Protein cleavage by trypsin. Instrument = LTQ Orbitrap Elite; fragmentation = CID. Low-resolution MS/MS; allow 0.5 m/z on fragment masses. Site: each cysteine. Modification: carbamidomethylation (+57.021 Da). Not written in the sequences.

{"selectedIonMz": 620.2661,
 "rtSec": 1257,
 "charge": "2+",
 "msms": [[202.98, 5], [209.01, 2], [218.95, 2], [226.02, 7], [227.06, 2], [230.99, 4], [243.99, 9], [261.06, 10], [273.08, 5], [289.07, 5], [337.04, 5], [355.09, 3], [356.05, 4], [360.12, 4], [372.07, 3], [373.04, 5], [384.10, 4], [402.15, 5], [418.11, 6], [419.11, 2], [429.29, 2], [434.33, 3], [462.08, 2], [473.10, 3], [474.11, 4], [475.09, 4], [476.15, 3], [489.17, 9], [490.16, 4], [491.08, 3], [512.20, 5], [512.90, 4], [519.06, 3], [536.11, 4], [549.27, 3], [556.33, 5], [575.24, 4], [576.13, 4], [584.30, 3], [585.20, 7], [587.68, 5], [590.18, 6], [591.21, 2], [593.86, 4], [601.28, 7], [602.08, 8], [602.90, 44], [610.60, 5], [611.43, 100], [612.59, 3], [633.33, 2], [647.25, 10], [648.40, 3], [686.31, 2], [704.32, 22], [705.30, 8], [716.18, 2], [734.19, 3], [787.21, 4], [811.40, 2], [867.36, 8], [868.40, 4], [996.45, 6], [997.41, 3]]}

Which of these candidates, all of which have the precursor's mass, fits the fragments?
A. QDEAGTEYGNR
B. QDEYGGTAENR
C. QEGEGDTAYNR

QDEYGGTAENR, labeled B. Matched b and y ions per candidate: 8 for A, 13 for B and 2 for C.

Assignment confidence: 99%
Peaks accounted for:
611.43  p-H2O 2+
704.32  y7
647.25  y6
489.17  y4
243.99  b2
867.36  y8
705.30  y7 13C
226.02  b2-H2O
418.11  y3
996.45  y9
590.18  y5
373.04  b3
289.07  y2
576.13  b5-NH3
490.16  y4 13C
536.11  b4
575.24  b5-H2O
356.05  b3-NH3
868.40  y8 13C
355.09  b3-H2O
734.19  b7-NH3
997.41  y9 13C
519.06  b4-NH3
648.40  y6 13C
686.31  y7-H2O
419.11  y3 13C
591.21  y5 13C